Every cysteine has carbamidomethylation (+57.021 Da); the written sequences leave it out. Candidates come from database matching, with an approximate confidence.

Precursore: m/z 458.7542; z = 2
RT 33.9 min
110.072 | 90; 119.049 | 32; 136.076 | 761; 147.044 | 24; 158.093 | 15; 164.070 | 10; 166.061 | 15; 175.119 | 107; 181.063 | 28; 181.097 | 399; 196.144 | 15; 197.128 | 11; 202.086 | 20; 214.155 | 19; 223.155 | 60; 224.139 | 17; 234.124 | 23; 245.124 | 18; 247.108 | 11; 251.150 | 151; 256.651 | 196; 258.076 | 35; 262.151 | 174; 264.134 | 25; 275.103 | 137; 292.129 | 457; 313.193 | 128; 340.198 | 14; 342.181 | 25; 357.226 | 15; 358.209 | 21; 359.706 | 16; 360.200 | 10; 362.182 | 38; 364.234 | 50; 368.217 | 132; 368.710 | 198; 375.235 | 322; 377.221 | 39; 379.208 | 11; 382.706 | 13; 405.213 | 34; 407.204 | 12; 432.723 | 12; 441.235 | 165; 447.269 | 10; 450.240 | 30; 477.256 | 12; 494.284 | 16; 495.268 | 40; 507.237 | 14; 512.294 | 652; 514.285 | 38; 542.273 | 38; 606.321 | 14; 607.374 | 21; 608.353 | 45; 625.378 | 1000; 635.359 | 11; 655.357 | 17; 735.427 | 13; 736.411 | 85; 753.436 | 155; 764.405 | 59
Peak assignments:
- 110.072: H immonium
- 136.076: Y immonium
- 158.093: y1-17
- 175.119: y1
- 223.155: internal LH-28
- 245.124: y2-17
- 251.150: internal LH
- 256.651: y4^2
- 262.151: y2
- 264.134: a2
- 275.103: b2-17
- 292.129: b2
- 313.193: y5^2
- 357.226: y3-18
- 358.209: y3-17
- 364.234: internal LHI
- 368.217: y6-18^2
- 368.710: y6-17^2
- 375.235: y3
- 377.221: y6^2
- 379.208: internal QLH
- 405.213: b3
- 450.240: prec-17^2
- 494.284: y4-18
- 495.268: y4-17
- 512.294: y4
- 542.273: b4
- 608.353: y5-17
- 625.378: y5
- 655.357: b5
- 735.427: y6-18
- 736.411: y6-17
- 753.436: y6
Putative peptide: YQLHISR, confident
PTMs: none
Formula: C41H65N13O11
Calculated mass: 915.4926 Da
Precursor error: +1.3 ppm
Matched intensity: 82%
From protein: Fanconi anemia group M protein (FANCM, Q8IYD8)
Location: 94-100
Protein's organism: Homo sapiens
Precursor neutral mass: 915.494 Da
Stretches of unproven order: none

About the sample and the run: Species of origin: Homo sapiens. MS/MS fragmentation: HCD.